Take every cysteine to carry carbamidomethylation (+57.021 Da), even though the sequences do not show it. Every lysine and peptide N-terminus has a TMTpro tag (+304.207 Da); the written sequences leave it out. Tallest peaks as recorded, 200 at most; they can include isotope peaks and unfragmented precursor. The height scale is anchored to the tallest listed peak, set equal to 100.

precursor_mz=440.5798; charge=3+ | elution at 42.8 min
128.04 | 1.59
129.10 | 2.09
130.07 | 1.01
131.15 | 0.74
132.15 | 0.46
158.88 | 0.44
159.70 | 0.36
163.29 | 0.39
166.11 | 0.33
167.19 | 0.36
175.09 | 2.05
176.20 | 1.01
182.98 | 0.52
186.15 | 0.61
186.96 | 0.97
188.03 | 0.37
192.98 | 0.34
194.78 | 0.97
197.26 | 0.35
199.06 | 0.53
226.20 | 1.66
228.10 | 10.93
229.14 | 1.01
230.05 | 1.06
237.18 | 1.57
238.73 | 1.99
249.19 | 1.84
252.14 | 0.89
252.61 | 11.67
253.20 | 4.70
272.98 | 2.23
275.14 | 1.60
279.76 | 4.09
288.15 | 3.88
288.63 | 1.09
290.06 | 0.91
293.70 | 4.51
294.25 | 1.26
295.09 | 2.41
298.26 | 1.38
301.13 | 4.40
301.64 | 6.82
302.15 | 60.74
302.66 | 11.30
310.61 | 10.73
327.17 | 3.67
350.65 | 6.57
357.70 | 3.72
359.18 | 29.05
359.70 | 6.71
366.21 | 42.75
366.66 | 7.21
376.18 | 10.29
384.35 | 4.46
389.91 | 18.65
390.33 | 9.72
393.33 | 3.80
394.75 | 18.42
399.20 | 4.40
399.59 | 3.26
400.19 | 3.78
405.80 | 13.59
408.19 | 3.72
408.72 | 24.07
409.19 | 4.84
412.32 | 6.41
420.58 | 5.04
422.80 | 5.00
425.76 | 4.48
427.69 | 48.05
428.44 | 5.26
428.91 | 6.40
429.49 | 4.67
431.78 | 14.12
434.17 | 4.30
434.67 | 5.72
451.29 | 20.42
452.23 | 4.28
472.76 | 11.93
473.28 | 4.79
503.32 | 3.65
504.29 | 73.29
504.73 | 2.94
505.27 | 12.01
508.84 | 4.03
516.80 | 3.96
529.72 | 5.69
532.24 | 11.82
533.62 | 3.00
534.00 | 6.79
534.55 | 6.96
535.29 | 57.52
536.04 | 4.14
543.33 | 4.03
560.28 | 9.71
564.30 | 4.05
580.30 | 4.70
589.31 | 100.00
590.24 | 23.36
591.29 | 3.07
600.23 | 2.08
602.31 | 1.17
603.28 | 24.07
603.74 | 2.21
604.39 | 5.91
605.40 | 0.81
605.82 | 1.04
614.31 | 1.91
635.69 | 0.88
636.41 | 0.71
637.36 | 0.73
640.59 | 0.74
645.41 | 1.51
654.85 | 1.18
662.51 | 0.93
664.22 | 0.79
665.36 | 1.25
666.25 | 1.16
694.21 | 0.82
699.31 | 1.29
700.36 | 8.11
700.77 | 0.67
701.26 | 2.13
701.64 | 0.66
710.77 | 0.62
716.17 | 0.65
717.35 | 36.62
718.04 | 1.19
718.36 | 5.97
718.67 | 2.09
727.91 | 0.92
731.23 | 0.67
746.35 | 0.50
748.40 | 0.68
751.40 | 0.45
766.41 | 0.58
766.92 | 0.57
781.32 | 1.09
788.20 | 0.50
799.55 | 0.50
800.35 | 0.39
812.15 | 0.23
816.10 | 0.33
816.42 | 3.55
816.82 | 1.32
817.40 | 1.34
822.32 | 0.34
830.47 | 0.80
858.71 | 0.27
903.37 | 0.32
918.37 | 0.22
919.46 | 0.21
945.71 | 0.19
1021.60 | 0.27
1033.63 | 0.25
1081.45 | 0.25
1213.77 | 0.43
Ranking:
- AQVQGDELR, 0.99
Modified residues: only the fixed ones | Theoretical neutral mass: 1318.7166 Da | Precursor mass error: +0.8 ppm | Intensity explained: 50% | Backbone bonds with an ion: 7 of 8 | Precursor neutral mass: 1318.718 Da | Order not fixed by the main ion series: D6-E7
Interpreted peaks: y1 at 175.09 | b2 2+ at 252.61 | y2 at 288.15 | y5 2+ at 295.09 | b3 2+ at 302.15 | y6 2+ at 359.18 | b4 2+ at 366.21 | b1 at 376.18 | b5 2+ at 394.75 | y3-H2O at 399.20 | y7 2+ at 408.72 | y8 2+ at 472.76 | b2 at 504.29 | b7 2+ at 516.80 | y4 at 532.24 | b8-H2O 2+ at 564.30 | y5 at 589.31 | y5 isotope at 590.24 | b3 at 603.28 | y6-NH3 at 700.36 | y6 at 717.35 | y7 at 816.42

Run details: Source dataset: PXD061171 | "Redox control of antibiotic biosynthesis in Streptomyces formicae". The biological source of the sample is Streptomyces formicae. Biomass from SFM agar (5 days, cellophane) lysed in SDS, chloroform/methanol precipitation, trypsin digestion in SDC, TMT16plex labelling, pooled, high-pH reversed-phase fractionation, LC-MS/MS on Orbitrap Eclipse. The proteins had been digested by trypsin. Which instrument and fragmentation? Orbitrap Eclipse and CID. Fragments were measured at unit resolution, so match them within 0.5 m/z.